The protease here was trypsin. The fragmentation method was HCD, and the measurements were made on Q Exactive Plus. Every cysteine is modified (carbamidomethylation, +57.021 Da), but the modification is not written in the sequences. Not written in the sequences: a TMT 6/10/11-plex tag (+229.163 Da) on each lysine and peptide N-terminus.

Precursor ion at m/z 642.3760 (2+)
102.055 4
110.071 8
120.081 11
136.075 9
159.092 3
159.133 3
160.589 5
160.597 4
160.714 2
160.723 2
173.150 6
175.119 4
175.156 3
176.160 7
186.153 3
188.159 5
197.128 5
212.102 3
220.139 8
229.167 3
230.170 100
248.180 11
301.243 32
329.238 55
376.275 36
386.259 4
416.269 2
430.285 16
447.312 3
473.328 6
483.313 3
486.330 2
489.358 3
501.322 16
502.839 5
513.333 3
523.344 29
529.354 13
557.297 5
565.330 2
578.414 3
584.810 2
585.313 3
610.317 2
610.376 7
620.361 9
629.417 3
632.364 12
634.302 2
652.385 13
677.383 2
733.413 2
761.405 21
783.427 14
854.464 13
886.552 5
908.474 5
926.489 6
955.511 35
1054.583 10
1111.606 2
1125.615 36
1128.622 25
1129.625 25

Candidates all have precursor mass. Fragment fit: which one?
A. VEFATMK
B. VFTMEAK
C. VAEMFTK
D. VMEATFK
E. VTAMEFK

E
The number of matched b and y ions is 4 for A, 5 for B, 4 for C, 6 for D and 12 for E.

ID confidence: very high, 99%
Ions assigned: y1 at 376.28, y2 at 523.34, y3 at 652.39, y4 at 783.43, y5 at 854.46, y6 at 955.51, b1 at 329.24, b2 at 430.29, b3 at 501.32, b4 at 632.36, b5 at 761.41, b6 at 908.47, b3-18 at 483.31, a1 at 301.24, a3 at 473.33, a5 at 733.41, imm(E) at 102.06, imm(F) at 120.08, tag ion at 230.17